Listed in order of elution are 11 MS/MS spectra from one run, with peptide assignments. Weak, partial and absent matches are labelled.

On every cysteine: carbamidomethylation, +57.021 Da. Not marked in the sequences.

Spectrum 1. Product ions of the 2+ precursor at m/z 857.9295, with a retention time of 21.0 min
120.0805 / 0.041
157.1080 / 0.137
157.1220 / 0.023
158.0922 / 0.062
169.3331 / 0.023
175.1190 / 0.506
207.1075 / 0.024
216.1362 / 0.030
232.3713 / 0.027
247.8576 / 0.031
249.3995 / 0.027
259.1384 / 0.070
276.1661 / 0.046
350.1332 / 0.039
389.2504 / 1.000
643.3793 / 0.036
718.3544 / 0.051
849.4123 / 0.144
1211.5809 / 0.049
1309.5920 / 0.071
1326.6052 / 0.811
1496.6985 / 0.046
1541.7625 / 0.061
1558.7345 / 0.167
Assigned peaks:
  389.2504 y3
  1326.6052 b13
  175.1190 y1
  1558.7345 y15
  849.4123 prec-NH3^2
  157.1080 y1-H2O
  1309.5920 b13-NH3
  259.1384 y2-NH3
  158.0922 y1-NH3
  718.3544 b7
  1211.5809 b12
  276.1661 y2
  120.0805 imm. F
  350.1332 internal SFD
Top hit: RFGGVSNASTSFDITR
Estimated confidence: 45%
Alternatives: RFGGVSNASTSFDLTR, probability 45%
Mass alone cannot separate the I and L versions.

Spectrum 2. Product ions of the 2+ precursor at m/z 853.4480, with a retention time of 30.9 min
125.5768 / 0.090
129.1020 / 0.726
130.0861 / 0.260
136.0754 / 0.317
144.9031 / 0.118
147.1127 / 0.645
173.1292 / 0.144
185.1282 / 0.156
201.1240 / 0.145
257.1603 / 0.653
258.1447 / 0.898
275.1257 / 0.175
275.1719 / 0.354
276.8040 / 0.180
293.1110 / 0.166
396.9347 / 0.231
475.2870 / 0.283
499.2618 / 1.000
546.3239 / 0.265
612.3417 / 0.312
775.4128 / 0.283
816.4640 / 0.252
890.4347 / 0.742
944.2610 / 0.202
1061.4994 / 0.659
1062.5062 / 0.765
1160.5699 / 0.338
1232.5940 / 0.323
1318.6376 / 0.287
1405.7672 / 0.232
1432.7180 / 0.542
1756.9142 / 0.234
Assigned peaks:
  499.2618 b4
  258.1447 y2-NH3
  1062.5062 b9+i
  890.4347 b7
  129.1020 y1-H2O
  1061.4994 b9
  257.1603 y2-H2O
  147.1127 y1
  1432.7180 y13-H2O
  275.1719 y2
  1160.5699 b10
  136.0754 imm. Y
  612.3417 b5
  1318.6376 b12
  775.4128 b6
  475.2870 y4
  546.3239 y5
  130.0861 y1-NH3
  816.4640 y8
  201.1240 internal SL
  173.1292 internal SL-CO
Top hit: RVQDLYDNGVASLQK
Estimated confidence: 99%
Alternatives: none
Share of listed intensity explained: 82% | Bonds covered: 10 of 14 | Order taken from the database: R1-D4, N8-G9

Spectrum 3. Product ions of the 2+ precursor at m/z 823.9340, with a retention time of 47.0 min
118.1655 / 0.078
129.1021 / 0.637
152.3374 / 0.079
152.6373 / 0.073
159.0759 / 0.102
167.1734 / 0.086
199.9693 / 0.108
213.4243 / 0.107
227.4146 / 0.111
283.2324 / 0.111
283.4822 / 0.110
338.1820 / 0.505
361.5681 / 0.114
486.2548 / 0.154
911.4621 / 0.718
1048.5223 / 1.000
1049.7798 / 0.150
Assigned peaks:
  1048.5223 y8
  911.4621 y7
  338.1820 y2
  486.2548 b4
Top hit: LKDEIHSMIIEYR
Estimated confidence: 85%
Alternatives: none
Share of listed intensity explained: 56% | Bonds covered: 4 of 12 | Order taken from the database: L1-E4, S7-E11, Y12-R13

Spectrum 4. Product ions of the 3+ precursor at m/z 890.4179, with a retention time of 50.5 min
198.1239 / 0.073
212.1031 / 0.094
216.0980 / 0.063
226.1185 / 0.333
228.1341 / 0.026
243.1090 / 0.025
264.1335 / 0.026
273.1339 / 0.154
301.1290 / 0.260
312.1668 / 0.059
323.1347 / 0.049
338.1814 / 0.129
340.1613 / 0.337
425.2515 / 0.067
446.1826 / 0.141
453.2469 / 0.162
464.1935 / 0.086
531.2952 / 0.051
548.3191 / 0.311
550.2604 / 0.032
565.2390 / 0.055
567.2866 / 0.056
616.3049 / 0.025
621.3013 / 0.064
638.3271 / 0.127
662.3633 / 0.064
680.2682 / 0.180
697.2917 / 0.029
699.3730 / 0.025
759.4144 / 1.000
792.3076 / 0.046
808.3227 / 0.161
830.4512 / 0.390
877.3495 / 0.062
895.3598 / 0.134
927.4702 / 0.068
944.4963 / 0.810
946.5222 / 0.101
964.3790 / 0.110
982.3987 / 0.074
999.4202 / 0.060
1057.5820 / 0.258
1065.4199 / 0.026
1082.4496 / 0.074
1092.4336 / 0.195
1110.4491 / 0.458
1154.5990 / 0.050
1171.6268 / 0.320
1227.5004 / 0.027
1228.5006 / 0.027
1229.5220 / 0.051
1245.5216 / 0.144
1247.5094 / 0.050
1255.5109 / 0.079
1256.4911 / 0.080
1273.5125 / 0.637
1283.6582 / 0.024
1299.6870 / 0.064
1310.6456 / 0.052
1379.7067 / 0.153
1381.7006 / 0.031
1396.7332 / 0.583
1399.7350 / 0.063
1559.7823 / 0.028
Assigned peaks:
  759.4144 y6
  944.4963 y8
  1273.5125 b10
  1396.7332 y12
  1110.4491 b9
  830.4512 y7
  340.1613 internal PQN
  226.1185 internal PQ
  1171.6268 y10
  548.3191 y4
  301.1290 b2
  1057.5820 y9
  1092.4336 b9-H2O
  680.2682 b5
  453.2469 internal PQNL
  808.3227 b6
  273.1339 a2
  1379.7067 y12-NH3
  1245.5216 a10
  446.1826 b3-H2O
  895.3598 b7
  338.1814 y2
  638.3271 internal PQNLNA
  964.3790 b8-H2O
  212.1031 internal PN
  464.1935 b3
  1256.4911 b10-NH3
  1255.5109 b10-H2O
  982.3987 b8
  1082.4496 a9
  198.1239 internal PQ-CO
  927.4702 y8-NH3
  1299.6870 y11
  662.3633 y5
  216.0980 internal QS
  877.3495 b7-H2O
  567.2866 internal PQNLN
  565.2390 b4
  531.2952 y4-NH3
  1154.5990 y10-NH3
  1559.7823 y13
  228.1341 internal NL
  243.1090 internal QN
Top hit: HYYTDQSSQYPQNLNAPNPLYR
Estimated confidence: 99%
Alternatives: none
Share of listed intensity explained: 90% | Bonds covered: 18 of 21 | Order taken from the database: H1-Y2, P19-L20, Y21-R22

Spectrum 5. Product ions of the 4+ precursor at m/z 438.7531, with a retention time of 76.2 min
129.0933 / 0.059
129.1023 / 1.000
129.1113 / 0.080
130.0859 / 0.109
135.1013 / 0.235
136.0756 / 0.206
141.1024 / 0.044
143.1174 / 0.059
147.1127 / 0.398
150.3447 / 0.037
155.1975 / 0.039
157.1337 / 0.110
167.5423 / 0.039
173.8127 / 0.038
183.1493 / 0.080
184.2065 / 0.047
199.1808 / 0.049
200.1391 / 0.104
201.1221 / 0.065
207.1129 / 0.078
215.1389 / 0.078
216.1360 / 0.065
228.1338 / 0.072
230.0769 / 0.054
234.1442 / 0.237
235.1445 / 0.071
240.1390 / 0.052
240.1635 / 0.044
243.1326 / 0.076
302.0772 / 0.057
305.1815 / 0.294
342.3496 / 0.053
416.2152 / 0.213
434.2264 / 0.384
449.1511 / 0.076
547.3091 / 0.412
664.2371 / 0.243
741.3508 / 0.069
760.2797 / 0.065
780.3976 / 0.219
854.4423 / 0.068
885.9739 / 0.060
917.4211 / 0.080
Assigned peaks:
  129.1023 y1-H2O
  547.3091 y5
  147.1127 y1
  434.2264 y4
  305.1815 y3
  234.1442 y2
  416.2152 y4-H2O
  130.0859 y1-NH3
  200.1391 b2
  216.1360 y2-H2O
Top hit: KAPKDPINDLLIEASK
Estimated confidence: 90%
Alternatives: none
Share of listed intensity explained: 54% | Bonds covered: 6 of 15 | Order taken from the database: K1-A2, P3-L11

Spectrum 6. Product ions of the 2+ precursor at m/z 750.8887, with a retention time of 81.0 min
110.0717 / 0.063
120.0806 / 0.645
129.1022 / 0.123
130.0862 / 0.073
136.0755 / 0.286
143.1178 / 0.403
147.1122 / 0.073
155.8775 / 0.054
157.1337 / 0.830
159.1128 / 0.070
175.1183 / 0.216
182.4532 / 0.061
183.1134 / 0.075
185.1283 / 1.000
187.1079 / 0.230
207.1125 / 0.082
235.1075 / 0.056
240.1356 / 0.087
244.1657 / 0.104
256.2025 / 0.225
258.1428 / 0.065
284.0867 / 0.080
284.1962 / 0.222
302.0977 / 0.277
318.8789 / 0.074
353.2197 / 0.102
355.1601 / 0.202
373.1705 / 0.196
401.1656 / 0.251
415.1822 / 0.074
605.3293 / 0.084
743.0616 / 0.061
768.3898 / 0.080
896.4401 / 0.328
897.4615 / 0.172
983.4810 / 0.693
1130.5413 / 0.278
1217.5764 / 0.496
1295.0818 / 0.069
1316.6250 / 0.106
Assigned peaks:
  185.1283 b2
  157.1337 a2
  983.4810 y9
  120.0806 imm. F
  1217.5764 y11
  896.4401 b9
  136.0755 imm. Y
  1130.5413 y10
  187.1079 internal VS
  256.2025 a3
  284.1962 b3
  175.1183 y1
  1316.6250 y12
  353.2197 b4-H2O
  605.3293 b6
  207.1125 internal SF-CO
  768.3898 y6
  159.1128 internal VS-CO
  235.1075 internal SF
Top hit: AIVSFSGAYTESIR
Estimated confidence: 99%
Alternatives: none
Share of listed intensity explained: 70% | Bonds covered: 8 of 13 | Order taken from the database: A1-I2, G7-A8, T10-I13

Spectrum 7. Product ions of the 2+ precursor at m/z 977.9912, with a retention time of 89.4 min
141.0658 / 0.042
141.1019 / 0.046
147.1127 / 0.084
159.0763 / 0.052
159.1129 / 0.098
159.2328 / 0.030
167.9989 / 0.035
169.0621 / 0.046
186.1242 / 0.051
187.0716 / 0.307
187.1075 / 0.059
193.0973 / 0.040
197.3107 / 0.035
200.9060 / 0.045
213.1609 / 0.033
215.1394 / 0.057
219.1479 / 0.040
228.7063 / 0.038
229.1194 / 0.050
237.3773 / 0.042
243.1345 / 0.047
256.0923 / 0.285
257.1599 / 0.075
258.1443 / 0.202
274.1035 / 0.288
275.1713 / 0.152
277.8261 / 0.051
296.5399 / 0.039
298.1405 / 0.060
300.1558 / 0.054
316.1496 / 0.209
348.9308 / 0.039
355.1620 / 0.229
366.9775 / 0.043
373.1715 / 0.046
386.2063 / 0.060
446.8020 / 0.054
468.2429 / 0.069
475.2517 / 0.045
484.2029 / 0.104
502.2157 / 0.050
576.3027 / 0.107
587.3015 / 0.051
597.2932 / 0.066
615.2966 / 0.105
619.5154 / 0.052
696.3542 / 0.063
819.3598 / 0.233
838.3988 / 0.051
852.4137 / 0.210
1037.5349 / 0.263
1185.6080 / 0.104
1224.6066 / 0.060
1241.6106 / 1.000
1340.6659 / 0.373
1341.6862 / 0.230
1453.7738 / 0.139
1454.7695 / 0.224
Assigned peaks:
  1241.6106 y11
  187.0716 b2
  274.1035 b3
  256.0923 b3-H2O
  1037.5349 y9
  355.1620 b4-H2O
  1454.7695 y13+i
  852.4137 y7
  316.1496 internal ESV
  258.1443 y2-NH3
  275.1713 y2
  1453.7738 y13
  576.3027 y5
  615.2966 b6
  484.2029 b5-H2O
  159.1129 internal SV-CO
  147.1127 y1
  257.1599 y2-H2O
  597.2932 b6-H2O
  696.3542 b7-H2O
  298.1405 internal ESV-H2O
  1224.6066 y11-NH3
  386.2063 y3-H2O
  187.1075 internal SV
  215.1394 internal EL-CO
  159.0763 a2
  186.1242 internal GK
  587.3015 a6
  229.1194 internal VE
  502.2157 b5
  243.1345 internal EL
  373.1715 b4
  169.0621 b2-H2O
  475.2517 y4
  213.1609 internal LV
Top hit: GESVELVGFGKFETAEQK
Estimated confidence: 99%
Alternatives: none
Share of listed intensity explained: 74% | Bonds covered: 12 of 17 | Order taken from the database: G1-E2, G8-F9, G10-K11, F12-E13, A15-E16

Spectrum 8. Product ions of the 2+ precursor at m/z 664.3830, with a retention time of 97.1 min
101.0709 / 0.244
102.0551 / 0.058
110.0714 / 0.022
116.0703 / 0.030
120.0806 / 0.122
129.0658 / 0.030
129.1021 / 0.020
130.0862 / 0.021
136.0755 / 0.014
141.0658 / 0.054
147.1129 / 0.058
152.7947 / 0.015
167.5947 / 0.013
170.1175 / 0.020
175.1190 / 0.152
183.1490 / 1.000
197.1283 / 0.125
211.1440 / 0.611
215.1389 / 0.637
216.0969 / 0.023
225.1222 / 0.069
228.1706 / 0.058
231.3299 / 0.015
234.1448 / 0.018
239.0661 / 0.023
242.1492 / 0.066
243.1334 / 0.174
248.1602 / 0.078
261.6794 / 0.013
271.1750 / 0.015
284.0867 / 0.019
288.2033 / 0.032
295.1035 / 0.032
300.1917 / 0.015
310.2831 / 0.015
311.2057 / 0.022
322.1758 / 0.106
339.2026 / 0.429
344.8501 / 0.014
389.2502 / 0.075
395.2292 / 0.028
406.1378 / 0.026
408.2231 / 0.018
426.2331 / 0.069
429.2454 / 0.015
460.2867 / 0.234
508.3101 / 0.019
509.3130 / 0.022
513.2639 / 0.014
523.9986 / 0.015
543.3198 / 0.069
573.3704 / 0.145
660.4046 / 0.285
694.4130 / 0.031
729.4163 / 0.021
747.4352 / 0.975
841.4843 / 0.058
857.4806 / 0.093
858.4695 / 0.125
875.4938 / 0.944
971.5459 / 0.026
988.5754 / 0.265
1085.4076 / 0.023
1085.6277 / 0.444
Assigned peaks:
  183.1490 internal LP-CO
  747.4352 y7
  875.4938 y8
  215.1389 a2
  211.1440 internal LP
  1085.6277 y10
  339.2026 internal PLQ
  660.4046 y6
  988.5754 y9
  101.0709 imm. Q
  460.2867 y4
  243.1334 b2
  175.1190 y1
  573.3704 y5
  858.4695 y8-NH3
  322.1758 b3-H2O
  857.4806 y8-H2O
  389.2502 y3
  225.1222 b2-H2O
  543.3198 y10^2
  426.2331 internal PLQS
  242.1492 internal LQ
  102.0551 a1
  288.2033 y2
  971.5459 y9-NH3
  216.0969 internal QS
  429.2454 y8-H2O^2
  271.1750 y2-NH3
  513.2639 internal PLQSS
Top hit: ELPLQSSIATLR
Estimated confidence: 99%
Alternatives: none
Share of listed intensity explained: 87% | Bonds covered: 10 of 11 | Order taken from the database: E1-L2

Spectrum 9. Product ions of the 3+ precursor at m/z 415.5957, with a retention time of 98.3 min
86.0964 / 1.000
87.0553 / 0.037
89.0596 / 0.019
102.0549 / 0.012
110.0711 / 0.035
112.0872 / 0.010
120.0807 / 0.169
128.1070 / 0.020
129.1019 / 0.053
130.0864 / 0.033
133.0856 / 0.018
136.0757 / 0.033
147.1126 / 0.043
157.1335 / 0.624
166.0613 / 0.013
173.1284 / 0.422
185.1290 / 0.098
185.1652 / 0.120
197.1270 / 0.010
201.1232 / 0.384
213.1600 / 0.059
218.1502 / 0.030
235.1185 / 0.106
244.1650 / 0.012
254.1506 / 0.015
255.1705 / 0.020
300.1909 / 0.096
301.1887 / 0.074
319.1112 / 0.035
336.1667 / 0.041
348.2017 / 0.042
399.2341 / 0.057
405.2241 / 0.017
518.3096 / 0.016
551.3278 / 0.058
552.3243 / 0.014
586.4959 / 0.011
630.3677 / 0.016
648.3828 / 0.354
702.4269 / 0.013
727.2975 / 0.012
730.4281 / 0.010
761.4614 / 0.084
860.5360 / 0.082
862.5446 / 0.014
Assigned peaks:
  86.0964 imm. L/I
  157.1335 a2
  173.1284 internal IS-CO
  201.1232 internal IS
  648.3828 y6
  185.1652 internal LV-CO
  235.1185 internal PH
  185.1290 b2
  300.1909 internal SLV
  761.4614 y7
  860.5360 y8
  301.1887 y3
  213.1600 internal LV
  551.3278 y5
  129.1019 y1-H2O
  147.1126 y1
  348.2017 internal LPH
  110.0711 imm. H
  130.0864 y1-NH3
  405.2241 internal PHLG
  254.1506 b3-H2O
  244.1650 y2
Top hit: AISLVLPHLGPK
Estimated confidence: 99%
Alternatives: none
Share of listed intensity explained: 86% | Bonds covered: 8 of 11 | Order taken from the database: A1-I2, S3-L4, H8-L9

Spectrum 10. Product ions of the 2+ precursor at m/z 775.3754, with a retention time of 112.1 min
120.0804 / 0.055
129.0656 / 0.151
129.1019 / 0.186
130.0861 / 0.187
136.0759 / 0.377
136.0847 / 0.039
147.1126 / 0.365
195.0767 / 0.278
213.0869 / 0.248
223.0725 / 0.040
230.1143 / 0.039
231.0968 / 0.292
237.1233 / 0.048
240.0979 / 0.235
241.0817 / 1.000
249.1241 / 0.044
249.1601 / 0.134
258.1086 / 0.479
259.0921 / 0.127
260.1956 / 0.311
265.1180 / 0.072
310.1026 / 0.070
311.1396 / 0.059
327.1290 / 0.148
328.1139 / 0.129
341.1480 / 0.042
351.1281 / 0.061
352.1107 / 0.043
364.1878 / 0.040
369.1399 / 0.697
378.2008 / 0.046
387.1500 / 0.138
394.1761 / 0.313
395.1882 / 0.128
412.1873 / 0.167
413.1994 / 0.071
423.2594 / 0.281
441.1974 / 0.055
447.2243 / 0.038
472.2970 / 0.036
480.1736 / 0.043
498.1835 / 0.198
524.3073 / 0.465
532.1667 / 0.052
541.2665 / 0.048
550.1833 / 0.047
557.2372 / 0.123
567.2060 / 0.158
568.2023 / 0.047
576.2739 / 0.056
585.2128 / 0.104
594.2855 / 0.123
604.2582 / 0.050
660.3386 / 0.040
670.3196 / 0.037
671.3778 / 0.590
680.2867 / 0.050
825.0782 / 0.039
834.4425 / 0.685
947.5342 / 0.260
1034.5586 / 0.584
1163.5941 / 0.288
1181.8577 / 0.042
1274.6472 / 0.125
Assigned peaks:
  241.0817 b2-H2O
  369.1399 b3-H2O
  834.4425 y6
  671.3778 y5
  1034.5586 y8
  258.1086 internal EQ
  524.3073 y4
  136.0759 imm. Y
  147.1126 y1
  394.1761 internal YFT-H2O
  260.1956 y2
  231.0968 a2
  1163.5941 y9
  423.2594 y3
  947.5342 y7
  240.0979 internal EQ-H2O
  498.1835 b4-H2O
  130.0861 y1-NH3
  129.1019 y1-H2O
  412.1873 internal YFT
  387.1500 b3
  259.0921 b2
  1274.6472 y10-NH3
  585.2128 b5-H2O
  265.1180 internal TY
  311.1396 internal YF
  120.0804 imm. F
  237.1233 internal TY-CO
  378.2008 internal TYI
  249.1241 internal FT
  364.1878 internal SLY
  230.1143 internal EQ-CO
Top hit: EEQESLYFTYIK
Estimated confidence: 99%
Alternatives: none
Share of listed intensity explained: 77% | Bonds covered: 10 of 11 | Order taken from the database: none

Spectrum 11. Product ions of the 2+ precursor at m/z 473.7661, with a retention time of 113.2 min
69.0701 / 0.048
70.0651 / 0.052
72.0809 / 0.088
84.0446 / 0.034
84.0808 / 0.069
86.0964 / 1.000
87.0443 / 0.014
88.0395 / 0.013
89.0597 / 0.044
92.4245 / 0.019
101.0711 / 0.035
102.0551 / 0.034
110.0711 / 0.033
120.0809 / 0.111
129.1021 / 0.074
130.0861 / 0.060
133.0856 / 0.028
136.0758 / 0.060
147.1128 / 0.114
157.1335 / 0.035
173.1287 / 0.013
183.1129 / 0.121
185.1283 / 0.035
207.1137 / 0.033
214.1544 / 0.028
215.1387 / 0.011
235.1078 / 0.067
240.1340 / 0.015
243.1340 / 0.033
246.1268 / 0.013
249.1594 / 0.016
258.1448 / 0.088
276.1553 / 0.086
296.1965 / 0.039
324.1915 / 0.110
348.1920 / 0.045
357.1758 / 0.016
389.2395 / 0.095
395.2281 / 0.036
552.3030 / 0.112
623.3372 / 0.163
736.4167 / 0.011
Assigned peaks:
  86.0964 imm. L/I
  623.3372 y5
  183.1129 a2
  147.1128 y1
  552.3030 y4
  324.1915 b3
  389.2395 y3
  258.1448 y2-H2O
  72.0809 imm. V
  276.1553 y2
  129.1021 y1-H2O
  84.0808 imm. K-NH3
  235.1078 internal AY
  136.0758 imm. Y
  130.0861 y1-NH3
  348.1920 internal IAY
  296.1965 a3
  395.2281 b4
  157.1335 internal IA-CO
  101.0711 imm. Q
  185.1283 internal IA
  84.0446 a1
  102.0551 imm. E
  207.1137 internal AY-CO
  243.1340 internal LE
  736.4167 y6
  215.1387 internal LE-CO
Top hit: [Gln->pyro-Glu]-QVIAYLEK
Estimated confidence: 99%
Alternatives: none
Share of listed intensity explained: 85% | Bonds covered: 6 of 7 | Order taken from the database: Q1-V2

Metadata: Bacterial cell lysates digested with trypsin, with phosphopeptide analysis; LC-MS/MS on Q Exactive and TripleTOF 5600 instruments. The sample: organism: Helicobacter pylori. Proteolytic enzyme: trypsin.